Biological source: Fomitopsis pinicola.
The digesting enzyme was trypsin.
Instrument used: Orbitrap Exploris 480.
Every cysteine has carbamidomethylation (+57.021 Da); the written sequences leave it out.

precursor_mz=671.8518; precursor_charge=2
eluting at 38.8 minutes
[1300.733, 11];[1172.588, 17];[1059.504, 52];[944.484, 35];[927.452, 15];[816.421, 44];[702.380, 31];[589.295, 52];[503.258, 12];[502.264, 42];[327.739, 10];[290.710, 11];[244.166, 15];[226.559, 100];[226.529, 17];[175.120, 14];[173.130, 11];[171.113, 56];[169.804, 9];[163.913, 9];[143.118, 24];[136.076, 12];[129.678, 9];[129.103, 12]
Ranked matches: {"VALDQNLSPTER": 0.99}
Bond coverage: 8 of 11
Identified fragments: {"175.120": "y(1)", "502.264": "y(4)", "589.295": "y(5)", "702.380": "y(6)", "816.421": "y(7)", "944.484": "y(8)", "1059.504": "y(9)", "1172.588": "y(10)", "171.113": "b(2)", "927.452": "y(8)-17", "143.118": "a(2)"}